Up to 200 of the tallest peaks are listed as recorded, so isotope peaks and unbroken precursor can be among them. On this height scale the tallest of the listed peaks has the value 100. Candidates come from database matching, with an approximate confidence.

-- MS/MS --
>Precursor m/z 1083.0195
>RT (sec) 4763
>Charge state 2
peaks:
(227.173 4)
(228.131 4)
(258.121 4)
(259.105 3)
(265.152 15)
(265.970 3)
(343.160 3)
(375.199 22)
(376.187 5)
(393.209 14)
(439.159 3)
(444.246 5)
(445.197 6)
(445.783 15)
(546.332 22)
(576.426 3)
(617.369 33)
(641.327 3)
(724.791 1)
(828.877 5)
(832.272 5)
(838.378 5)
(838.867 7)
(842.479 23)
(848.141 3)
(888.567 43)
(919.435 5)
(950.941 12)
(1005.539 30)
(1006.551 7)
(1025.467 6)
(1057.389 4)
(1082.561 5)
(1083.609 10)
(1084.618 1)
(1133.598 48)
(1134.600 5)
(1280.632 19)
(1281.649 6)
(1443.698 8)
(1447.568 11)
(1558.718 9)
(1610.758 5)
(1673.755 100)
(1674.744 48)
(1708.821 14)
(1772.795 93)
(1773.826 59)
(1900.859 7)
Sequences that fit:
1) LLYRAPQYQM(ox)YDDVQFV: 99%
Molecular formula: C100H145N23O29S; Precursor error: -2.5 ppm; Backbone bonds with an ion: 12 of 16; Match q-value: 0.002; Taxon: Caenorhabditis elegans; Precursor neutral mass: 2164.024 Da
Peak assignments:
  227.17 b2
  228.13 VQ internal
  265.15 y2
  343.16 DVQ internal
  375.20 y3-18
  376.19 y3-17
  393.21 y3
  439.16 YQM(ox) internal
  546.33 b4
  617.37 b5
  842.48 b7
  950.94 b15^2
  1005.54 b8
  1006.55 b8 M+1
  1133.60 b9
  1134.60 b9 M+1
  1280.63 b10
  1443.70 b11
  1558.72 b12
  1673.76 b13
  1674.74 b13 M+1
  1708.82 b14-64
  1772.80 b14
  1900.86 b15

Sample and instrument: Organism(s): Caenorhabditis elegans. Protease: none. The instrument was Q Exactive.